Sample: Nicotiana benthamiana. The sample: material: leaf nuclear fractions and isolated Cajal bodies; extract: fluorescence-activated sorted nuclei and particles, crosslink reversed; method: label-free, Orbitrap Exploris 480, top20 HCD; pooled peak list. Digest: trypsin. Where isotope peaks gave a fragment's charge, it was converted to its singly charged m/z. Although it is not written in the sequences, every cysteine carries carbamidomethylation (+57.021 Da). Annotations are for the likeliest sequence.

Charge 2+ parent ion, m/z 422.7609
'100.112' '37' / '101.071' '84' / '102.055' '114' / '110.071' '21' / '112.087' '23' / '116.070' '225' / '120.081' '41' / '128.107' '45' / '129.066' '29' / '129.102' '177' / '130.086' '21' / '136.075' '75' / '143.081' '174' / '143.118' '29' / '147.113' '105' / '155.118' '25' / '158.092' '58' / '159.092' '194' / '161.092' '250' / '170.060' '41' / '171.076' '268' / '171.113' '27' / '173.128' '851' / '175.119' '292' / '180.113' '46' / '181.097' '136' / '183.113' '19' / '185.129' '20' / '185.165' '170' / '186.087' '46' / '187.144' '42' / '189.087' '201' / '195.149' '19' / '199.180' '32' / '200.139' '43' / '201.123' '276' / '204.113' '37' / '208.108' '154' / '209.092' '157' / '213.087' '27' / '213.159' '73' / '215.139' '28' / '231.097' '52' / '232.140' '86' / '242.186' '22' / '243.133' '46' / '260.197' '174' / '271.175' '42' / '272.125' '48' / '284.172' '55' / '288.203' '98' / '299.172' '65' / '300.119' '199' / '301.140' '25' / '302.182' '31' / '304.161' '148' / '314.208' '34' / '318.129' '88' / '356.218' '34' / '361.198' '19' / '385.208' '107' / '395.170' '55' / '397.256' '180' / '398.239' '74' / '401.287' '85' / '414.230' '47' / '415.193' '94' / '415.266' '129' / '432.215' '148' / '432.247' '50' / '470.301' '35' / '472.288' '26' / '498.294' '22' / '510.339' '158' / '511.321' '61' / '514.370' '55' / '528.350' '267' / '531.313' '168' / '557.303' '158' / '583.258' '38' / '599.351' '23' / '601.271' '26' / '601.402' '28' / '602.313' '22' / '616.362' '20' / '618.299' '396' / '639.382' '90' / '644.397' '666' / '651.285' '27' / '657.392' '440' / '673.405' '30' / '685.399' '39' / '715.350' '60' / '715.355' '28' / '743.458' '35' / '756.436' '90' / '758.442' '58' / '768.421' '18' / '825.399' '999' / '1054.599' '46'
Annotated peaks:
173.13 → a2
644.40 → y6
201.12 → b2
129.10 → y1-H2O
260.20 → y2
531.31 → y5
385.21 → internal-LVGD
147.11 → y1
432.25 → y4
272.13 → internal-VGD
414.23 → y4-H2O
470.30 → b5
743.46 → y7
314.21 → b3
242.19 → y2-H2O
130.09 → y1-NH3
183.11 → b2-H2O
Rank 1: TVLVGDIK (prob. 0.99)
Calculated monoisotopic mass: 843.5066 Da | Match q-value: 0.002 | Neutral mass: 843.507 Da | Order taken from the database: none